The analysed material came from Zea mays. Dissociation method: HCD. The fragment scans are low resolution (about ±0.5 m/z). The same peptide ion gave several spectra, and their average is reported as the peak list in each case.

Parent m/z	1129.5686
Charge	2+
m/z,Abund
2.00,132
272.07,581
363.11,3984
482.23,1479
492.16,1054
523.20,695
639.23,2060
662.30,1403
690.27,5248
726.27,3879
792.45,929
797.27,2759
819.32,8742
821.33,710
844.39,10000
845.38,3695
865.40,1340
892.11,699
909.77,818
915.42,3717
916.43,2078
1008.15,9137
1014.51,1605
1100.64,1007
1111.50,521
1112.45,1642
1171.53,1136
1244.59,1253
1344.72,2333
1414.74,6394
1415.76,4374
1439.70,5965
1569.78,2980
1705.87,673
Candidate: AGDPVLHEPAQEVAPGDVLSEK (98%)
PTMs: none
Calculated monoisotopic mass: 2257.1226 Da
Backbone bonds with an ion: 10 of 21
Order taken from the database: A1-D3, P4-V5, H7-E8, A10-E12, P15-V18, S20-K22
Ion assignments:
* 363.11 = y3
* 662.30 = a7
* 690.27 = y6 or b7
* 819.32 = b8
* 844.39 = y8
* 845.38 = y8 iso1
* 892.11 = b18^2
* 909.77 = y17^2
* 915.42 = y9
* 916.43 = b9
* 1008.15 = y19^2
* 1014.51 = y10
* 1244.59 = b12
* 1414.74 = b14
* 1415.76 = b14 iso1
* 1439.70 = y14
* 1705.87 = y16